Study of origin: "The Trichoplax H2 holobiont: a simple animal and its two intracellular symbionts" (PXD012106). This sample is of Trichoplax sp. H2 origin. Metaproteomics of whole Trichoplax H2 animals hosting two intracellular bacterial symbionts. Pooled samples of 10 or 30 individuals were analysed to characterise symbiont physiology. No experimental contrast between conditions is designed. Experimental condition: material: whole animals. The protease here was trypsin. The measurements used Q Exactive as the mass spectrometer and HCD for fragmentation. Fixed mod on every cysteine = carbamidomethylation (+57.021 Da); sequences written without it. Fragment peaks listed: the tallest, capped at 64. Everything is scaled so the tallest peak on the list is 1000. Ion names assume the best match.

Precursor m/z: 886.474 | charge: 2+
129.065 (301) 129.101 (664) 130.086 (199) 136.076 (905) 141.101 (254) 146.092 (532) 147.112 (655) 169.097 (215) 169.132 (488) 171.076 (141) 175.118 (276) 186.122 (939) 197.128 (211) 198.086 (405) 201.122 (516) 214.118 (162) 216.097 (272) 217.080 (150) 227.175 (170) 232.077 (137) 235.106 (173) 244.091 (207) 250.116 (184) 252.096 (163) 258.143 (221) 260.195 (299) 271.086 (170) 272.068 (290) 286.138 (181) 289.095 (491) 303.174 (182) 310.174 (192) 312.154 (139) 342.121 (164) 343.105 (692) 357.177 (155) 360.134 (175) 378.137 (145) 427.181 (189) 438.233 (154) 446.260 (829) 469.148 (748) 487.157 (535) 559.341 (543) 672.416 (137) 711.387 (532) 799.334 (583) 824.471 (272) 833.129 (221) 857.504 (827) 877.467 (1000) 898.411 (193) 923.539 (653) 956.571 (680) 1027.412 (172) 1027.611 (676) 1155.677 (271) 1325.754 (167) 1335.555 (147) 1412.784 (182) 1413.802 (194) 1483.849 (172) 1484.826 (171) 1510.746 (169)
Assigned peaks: y1-H2O+ 129.101, y1-NH3+ 130.086, y1+ 147.112, int ASG-H2O 198.086, int ASG 216.097, int II 227.175, int SGL 258.143, y2+ 260.195, b2-H2O+ 271.086, b2-NH3+ 272.068, b2+ 289.095, b3-H2O+ 342.121, b3-NH3+ 343.105, b3+ 360.134, y4+ 446.260, b5-NH3+ 487.157, y5+ 559.341, y6+ 672.416, b8-NH3+ 799.334, y8+ 857.504, precursor-H2O++ 877.467, b9-NH3+ 898.411, y9+ 956.571, y10+ 1027.611, y11+ 1155.677, y13+ 1325.754, y14+ 1412.784, y15+ 1483.849
Assignment: QCASGLQAVANIIGEIK, probability 0.99
Modifications: only the fixed ones; Theoretical neutral mass: 1770.9298 Da; Matched intensity: 52%; Observed mass: 1770.933 Da